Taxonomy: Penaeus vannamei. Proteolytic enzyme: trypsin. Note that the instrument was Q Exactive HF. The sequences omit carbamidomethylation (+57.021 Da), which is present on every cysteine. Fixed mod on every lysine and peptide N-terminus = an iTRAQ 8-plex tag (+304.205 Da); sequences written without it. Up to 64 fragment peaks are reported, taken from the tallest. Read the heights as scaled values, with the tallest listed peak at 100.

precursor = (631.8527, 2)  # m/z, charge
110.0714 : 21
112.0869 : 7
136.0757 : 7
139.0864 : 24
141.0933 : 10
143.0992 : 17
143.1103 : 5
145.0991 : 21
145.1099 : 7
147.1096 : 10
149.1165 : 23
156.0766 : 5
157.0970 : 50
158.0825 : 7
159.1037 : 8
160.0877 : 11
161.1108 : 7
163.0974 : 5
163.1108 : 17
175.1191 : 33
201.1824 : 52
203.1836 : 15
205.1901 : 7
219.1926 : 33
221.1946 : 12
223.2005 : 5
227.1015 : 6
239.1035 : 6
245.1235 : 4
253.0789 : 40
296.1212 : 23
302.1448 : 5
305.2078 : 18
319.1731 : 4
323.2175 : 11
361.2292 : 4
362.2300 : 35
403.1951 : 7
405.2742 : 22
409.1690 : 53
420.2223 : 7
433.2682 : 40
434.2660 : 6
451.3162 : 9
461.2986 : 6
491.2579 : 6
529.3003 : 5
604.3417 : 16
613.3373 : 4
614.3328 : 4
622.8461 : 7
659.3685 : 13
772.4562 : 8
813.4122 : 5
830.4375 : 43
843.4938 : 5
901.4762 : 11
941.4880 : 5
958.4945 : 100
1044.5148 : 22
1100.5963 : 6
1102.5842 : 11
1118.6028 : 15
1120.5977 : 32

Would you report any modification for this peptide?
The answer is no.

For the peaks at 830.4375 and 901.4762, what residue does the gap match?
A difference of 71.0387 is observed; it matches alanine (A), residue mass 71.0371.

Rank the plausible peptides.
GAPEIATGSR [99%]

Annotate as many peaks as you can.
y1 175.1191, y3 319.1731, y4 420.2223, y5 491.2579, y6 604.3417, y8 830.4375, y9 901.4762, b2 433.2682, b4 659.3685, b5 772.4562, b6 843.4938, y2-17 245.1235, y3-17 302.1448, y4-17 403.1951, y8-17 813.4122, a2 405.2742, parent-18^2 622.8461, imm R-17 112.0869

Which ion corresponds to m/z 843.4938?
The ion b6 gives the peak at m/z 843.4938; it corresponds to the first 6 residues (GAPEIA), charge 1+.